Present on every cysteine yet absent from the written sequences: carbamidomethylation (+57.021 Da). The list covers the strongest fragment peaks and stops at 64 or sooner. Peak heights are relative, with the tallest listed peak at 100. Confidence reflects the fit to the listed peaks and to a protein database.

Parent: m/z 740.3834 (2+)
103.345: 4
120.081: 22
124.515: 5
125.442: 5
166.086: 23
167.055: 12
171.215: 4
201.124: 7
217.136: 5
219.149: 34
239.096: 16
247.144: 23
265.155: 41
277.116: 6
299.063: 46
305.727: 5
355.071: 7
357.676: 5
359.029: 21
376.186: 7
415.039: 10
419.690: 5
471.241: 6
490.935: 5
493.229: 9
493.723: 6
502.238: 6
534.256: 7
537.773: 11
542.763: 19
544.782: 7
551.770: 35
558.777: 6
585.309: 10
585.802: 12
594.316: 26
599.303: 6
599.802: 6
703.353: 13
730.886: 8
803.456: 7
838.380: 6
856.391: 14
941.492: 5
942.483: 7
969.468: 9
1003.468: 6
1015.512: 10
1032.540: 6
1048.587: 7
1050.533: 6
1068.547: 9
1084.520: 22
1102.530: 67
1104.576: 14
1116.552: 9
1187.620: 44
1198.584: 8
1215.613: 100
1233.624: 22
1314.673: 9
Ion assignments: 166.086: y1 +F, 265.155: y2 +V, 1104.576: y10, 1233.624: y11 +E, 247.144: b2 +VF, 376.186: b3 +E, 703.353: b6 +GNR, 1015.512: b9 +PTN, 1102.530: b10 +S, 551.770: b10^2+, 1215.613: b11 +I, 1314.673: b12 +V, 1084.520: b10-H2O, 542.763: b10-H2O^2+, 1198.584: b11-NH3, 599.303: b11-H2O^2+, 599.802: b11-NH3^2+, 219.149: a2, 1187.620: a11, 201.124: int(SI), 277.116: int(FE), 120.081: immonium F
Putative IDs:
  VFEGNRPTNSIVF, 99%
PTMs: none; Molecular formula: C67H102N18O20; Monoisotopic mass: 1478.7518 Da; Explained intensity: 60%; Bonds covered: 7 of 12; Protein: Glucose-6-phosphate isomerase (GPI, P06744); Organism: Homo sapiens; Observed mass: 1478.752 Da; Specificity: one end was not made by the enzyme; Order not shown by the fragments: V1-F2, G4-R6, P7-N9

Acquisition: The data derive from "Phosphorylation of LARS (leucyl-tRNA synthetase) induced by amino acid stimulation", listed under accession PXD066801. The origin of the sample is Homo sapiens. The study asks which post-translational modifications leucyl-tRNA synthetase (LARS) acquires when cells are stimulated with amino acids, linked to its lysosomal, mTORC1-activating role. FLAG-tagged LARS expressed in HEK293T cells was affinity-purified after 24 h amino acid starvation or after 1 h amino acid restimulation, and the LARS gel band was analysed for phosphorylation. Sample conditions: strain: HEK293T; material: cells; genotype: overexpression of FLAG-tagged LARS; extract: anti-FLAG affinity purification, in-gel digest of LARS band. The enzyme used for digestion was trypsin. Spectra from Orbitrap Eclipse.